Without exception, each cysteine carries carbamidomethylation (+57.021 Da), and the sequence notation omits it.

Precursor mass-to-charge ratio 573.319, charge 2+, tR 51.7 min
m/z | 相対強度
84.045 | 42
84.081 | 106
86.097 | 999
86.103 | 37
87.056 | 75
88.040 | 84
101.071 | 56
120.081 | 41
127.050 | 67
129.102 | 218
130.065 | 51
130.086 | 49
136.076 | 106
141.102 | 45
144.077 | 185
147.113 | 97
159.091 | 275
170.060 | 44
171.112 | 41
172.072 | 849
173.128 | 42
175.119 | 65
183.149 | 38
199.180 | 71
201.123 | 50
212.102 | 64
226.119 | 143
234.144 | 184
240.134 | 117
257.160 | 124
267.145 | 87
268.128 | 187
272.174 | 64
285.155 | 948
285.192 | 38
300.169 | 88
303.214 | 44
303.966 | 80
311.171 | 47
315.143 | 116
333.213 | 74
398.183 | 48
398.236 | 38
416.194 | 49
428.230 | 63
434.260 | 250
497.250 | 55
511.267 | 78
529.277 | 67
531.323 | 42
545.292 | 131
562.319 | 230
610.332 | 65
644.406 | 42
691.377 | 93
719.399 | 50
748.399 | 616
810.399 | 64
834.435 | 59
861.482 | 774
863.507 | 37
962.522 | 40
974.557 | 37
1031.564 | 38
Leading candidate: NGILWQTVSK
Reliability: very strong
Close rivals: none in contention
Modifications: none | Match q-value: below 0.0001 | Measured neutral mass: 1144.623 Da | Stretches of unproven order: N1-G2
Ions assigned:
imm. Q-NH3 84.045
imm. K-NH3 84.081
imm. L/I 86.097
a1 87.056
imm. Q 101.071
y1-H2O 129.102
y1-NH3 130.086
a2 144.077
y1 147.113
imm. W 159.091
GI internal 171.112
b2 172.072
TV-CO internal 173.128
TV internal 201.123
y2 234.144
a3 257.160
b3-H2O 267.145
b3-NH3 268.128
LW-CO internal 272.174
b3 285.155
LW internal 300.169
WQ internal 315.143
y3 333.213
WQT-H2O internal 398.183
b4 398.236
WQT internal 416.194
LWQ internal 428.230
y4 434.260
LWQT internal 529.277
y5-NH3 545.292
y5 562.319
y6 748.399
y7 861.482
y8 974.557

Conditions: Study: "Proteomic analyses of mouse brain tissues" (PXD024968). Sample: Mus musculus. The study examines brain proteome changes in a creatine transporter (Slc6a8) knockout mouse model of creatine transporter deficiency and the effect of intranasal dodecyl creatine ester treatment. Label-free proteomics was done on cortex, hippocampus, cerebellum, brain stem and muscle from wild-type, vehicle-treated knockout and treated knockout mice (8 per group). This run set holds vehicle-treated knockout and wild-type mice. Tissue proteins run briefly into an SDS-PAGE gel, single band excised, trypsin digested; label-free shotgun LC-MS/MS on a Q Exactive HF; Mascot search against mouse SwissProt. The peptides result from digestion with trypsin. Which instrument and fragmentation? Q Exactive HF and HCD.